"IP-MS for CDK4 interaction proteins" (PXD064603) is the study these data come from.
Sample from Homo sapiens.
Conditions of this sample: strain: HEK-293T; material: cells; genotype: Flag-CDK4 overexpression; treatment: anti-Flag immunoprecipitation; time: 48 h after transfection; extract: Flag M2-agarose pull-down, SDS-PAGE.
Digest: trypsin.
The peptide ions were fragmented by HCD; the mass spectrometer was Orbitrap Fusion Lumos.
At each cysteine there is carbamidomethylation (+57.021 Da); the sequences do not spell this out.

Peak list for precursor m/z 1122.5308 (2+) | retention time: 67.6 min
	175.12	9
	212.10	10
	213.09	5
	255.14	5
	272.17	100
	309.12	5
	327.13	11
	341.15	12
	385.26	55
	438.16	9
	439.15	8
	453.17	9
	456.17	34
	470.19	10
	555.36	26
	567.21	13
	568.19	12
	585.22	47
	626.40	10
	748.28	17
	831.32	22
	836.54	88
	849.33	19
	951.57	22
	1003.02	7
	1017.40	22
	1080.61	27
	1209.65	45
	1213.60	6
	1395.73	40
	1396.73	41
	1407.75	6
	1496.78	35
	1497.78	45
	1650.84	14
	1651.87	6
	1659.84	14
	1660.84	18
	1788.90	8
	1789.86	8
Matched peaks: {"175.12": "y1", "272.17": "y2", "385.26": "y3", "555.36": "y5", "626.40": "y6", "836.54": "y8", "951.57": "y9", "1080.61": "y10", "1209.65": "y11", "1395.73": "y12", "1496.78": "y13", "1659.84": "y14", "1788.90": "y15", "213.09": "b2", "327.13": "b3", "456.17": "b4", "585.22": "b5", "748.28": "b6", "849.33": "b7", "255.14": "y2-NH3", "309.12": "b3-H2O", "438.16": "b4-H2O", "439.15": "b4-NH3", "567.21": "b5-H2O", "568.19": "b5-NH3", "831.32": "b7-H2O", "1017.40": "b8-H2O", "212.10": "int. PN", "341.15": "int. PNE", "470.19": "int. PNEE", "1396.73": "y12 13C", "1497.78": "y13 13C", "1660.84": "y14 13C"}
Proposed peptides:
1) S[+27.9949]PNEEYTWEEDPLAGIIPR - tentative
2) [+27.9949]-SPNEEYTWEEDPLAGIIPR - speculative
These differ only in where the modification sits.